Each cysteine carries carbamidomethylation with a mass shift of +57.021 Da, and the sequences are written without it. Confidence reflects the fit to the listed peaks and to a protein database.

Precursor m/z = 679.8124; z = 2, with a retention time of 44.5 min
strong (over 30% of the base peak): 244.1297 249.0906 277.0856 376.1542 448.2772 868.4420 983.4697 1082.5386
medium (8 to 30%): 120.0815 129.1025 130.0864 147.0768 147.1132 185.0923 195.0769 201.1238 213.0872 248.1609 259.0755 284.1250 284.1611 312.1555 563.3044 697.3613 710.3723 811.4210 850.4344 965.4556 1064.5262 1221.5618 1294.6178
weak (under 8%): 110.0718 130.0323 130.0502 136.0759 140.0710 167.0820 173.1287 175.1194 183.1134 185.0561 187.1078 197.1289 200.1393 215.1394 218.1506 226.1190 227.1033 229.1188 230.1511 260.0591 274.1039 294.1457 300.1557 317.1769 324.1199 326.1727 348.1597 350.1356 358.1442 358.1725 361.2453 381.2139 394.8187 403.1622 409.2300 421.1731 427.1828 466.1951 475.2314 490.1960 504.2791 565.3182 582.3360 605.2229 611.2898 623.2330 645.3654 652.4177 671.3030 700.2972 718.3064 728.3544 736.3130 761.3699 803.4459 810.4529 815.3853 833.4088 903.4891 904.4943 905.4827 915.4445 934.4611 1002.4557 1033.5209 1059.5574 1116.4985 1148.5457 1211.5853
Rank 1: M(ox)EVDGTFDSLTK [firm]
Modifications: oxidation on M1
Calculated mass: 1357.6071 Da
Precursor error: +2.3 ppm
Matched intensity: 66%
Protein match: Small ribosomal subunit protein uS2 (rpsB, A0A0B7GX46)
Residues: 120-131
Order taken from the database: none
Peak labels: {"immonium F": 120.08, "y1-H2O": 129.10, "y1-NH3": 130.09, "y1": 147.11, "internal-SL-CO": 173.13, "internal-SL-H2O": 183.11, "internal-LT-H2O": 197.13, "internal-SL": 201.12, "b2-CH4SO": 213.09, "internal-LT": 215.14, "internal-EV": 229.12, "y2-H2O": 230.15, "y2": 248.16, "a2": 249.09, "b2-H2O": 259.08, "internal-DGT": 274.10, "b2": 277.09, "b3-CH4SO": 312.16, "a3": 348.16, "internal-FDS": 350.14, "b3-H2O": 358.14, "y3": 361.25, "b3": 376.15, "internal-DGTF": 421.17, "b4-CH4SO": 427.18, "y4": 448.28, "y5": 563.30, "p-NH3^2": 671.30, "y6": 710.37, "y7": 811.42, "y8-H2O": 850.43, "y8": 868.44, "y9-H2O": 965.46, "y9": 983.47, "y10-H2O": 1064.53, "y10": 1082.54, "y11": 1211.59}

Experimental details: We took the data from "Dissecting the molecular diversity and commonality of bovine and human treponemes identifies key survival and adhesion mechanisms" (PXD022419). Experimental condition: organism: Treponema phagedenis; material: cell pellet. Protease: trypsin. The data come from Q Exactive.